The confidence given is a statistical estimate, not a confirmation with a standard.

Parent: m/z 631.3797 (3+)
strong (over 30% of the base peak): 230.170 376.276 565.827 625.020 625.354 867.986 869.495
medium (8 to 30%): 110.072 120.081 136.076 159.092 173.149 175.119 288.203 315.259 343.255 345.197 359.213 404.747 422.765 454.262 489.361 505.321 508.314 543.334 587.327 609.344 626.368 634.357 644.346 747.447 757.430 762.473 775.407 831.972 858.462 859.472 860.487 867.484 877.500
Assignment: [TMT6plex]-EALK[TMT6plex]DDSWLK[TMT6plex], highly likely
Modified residues: a TMT 6/10/11-plex tag on the N-terminus, a TMT 6/10/11-plex tag on K4 and a TMT 6/10/11-plex tag on K10 | Elemental formula: C78[13C]12H145N16[15N]3O24 | Share of listed intensity explained: 35% | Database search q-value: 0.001 | Protein match: Malate dehydrogenase, cytoplasmic (Mdh1, P14152) | Protein positions: 211-220 | Taxon: Mus musculus | Neutral mass: 1891.117 Da
Peak annotations:
| m/z | ion |
|---|---|
| 159.092 | immonium W |
| 230.170 | tag ion |
| 359.213 | b1 |
| 376.276 | y1 |
| 489.361 | y2 |
| 508.314 | b5++ |
| 543.334 | b3 |
| 565.827 | b6++ |
| 609.344 | b7++ |
| 762.473 | y4 |
| 877.500 | y5 |

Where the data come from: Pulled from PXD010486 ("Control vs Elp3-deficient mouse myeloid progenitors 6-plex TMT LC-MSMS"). The biological source of the sample is Mus musculus. The digest was prepared with trypsin. Note that the instrument was Q Exactive.